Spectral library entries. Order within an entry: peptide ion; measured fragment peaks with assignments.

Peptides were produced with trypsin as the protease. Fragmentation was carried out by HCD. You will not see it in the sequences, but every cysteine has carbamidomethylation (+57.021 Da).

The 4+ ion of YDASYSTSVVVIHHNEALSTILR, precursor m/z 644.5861
185.165 412
187.108 239
187.144 362
189.087 313
199.181 366
201.124 257
213.160 286
215.140 398
217.082 342
223.108 495
227.176 345
233.093 537
233.128 247
240.098 367
244.166 413
251.102 799 a(2)+
252.109 256
258.145 245
279.097 900 b(2)+
288.203 281 y(2)+
298.176 364
346.184 304
350.135 246 b(3)+
422.233 288
577.321 503 y(10)++
589.266 432
589.369 575 y(5)+
592.297 559
633.361 263
658.376 336
690.393 346
702.344 610
702.888 297
703.336 362
716.342 310
720.353 457
751.928 748 y(13)++
772.425 486
773.487 260 y(7)+
801.463 649 y(14)++
801.958 733 y(14)++ iso1
802.432 381
803.399 477
843.446 331
848.419 466
849.402 911
850.995 276 y(15)++
858.469 330
859.477 620
871.504 273
894.512 372 y(16)++
895.017 509 y(16)++ iso1
945.034 361 y(17)++
954.482 255
961.506 479
962.495 656
970.528 251
971.529 510
988.555 566 y(18)++
1016.573 609 y(9)+
1017.562 408
1060.568 394
1153.639 999 y(10)+
1290.695 611 y(11)+
Confidence: confident, 99%

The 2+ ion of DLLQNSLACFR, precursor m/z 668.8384
101.072 185 imm Q
102.056 115
104.053 85
117.103 87
120.081 999 imm F
129.102 209
130.065 198
130.086 137
136.076 812
147.113 187
157.097 380
159.092 172
169.134 152
170.096 82
175.119 169 y(1)+
176.107 287
183.149 229
187.108 111
187.144 171
197.129 223
201.124 478 a(2)+
204.134 128
205.101 261
211.144 168
215.139 112
221.129 293
228.135 159
229.118 397 b(2)+
231.114 120
233.096 144
242.150 95
249.123 167
316.150 110
319.162 128
333.178 129
344.197 185
346.139 181
364.150 406
432.246 122
435.224 185
462.220 151
463.220 174
464.233 97
482.217 86 y(3)+
525.281 99
553.255 203 y(4)+
562.813 132
572.319 140
573.244 120
579.323 164
590.278 149
666.340 103 y(5)+
689.347 356
726.329 151
753.375 157 y(6)+
775.435 629
802.432 146
839.416 184
867.416 313 y(7)+
874.501 158
903.477 189
978.448 107 y(8)-NH3+
995.473 182 y(8)+
1049.550 225
Confidence: confident, 99%

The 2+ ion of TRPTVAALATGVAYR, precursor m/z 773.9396
112.087 49 imm R-NH3
115.087 44
120.081 39
129.102 56
136.076 129 imm Y
138.066 55
147.113 39
155.082 41
158.093 79 y(1)-NH3+
171.113 62 int. VA
175.119 345 y(1)+
181.098 107 int. PT-H2O
186.088 50
199.108 129 int. PT
206.093 42
207.113 55
211.144 44
214.130 48
223.119 81
241.130 916 b(2)-NH3+
258.157 528 b(2)+
280.165 58 int. PTV-H2O
285.155 99
298.178 57 int. PTV
321.156 170 y(2)-NH3+
338.181 42 y(2)+
369.214 48 int. PTVA
392.194 95 y(3)-NH3+
405.744 57 b(8)++
440.250 58 int. PTVAA
441.262 53 b(9)++
511.295 54 b(11)-H2O++
511.796 74
565.313 64 y(5)+
586.362 44
609.331 41 b(6)-NH3+
626.358 36 b(6)+
645.362 86 y(13)++
666.359 79 y(6)+
697.402 86 b(7)+
714.901 57 y(14)-NH3++
723.409 55 y(14)++
737.403 102 y(7)+
742.926 40
751.926 538
764.938 85 prec-H2O++
765.428 83 prec-NH3++
810.484 60 b(8)+
850.481 90 y(8)+
881.516 64 b(9)+
882.530 44
921.511 138 y(9)+
992.555 220 y(10)+
1039.587 91 b(11)+
1091.615 81 y(11)+
1110.664 85 a(12)+
1138.667 79 b(12)+
1164.603 45
1181.718 61
1192.668 65 y(12)+
1209.696 94 b(13)+
1289.722 999 y(13)+
1344.760 97 a(14)+
1372.758 91 b(14)+
Confidence: confident, 99%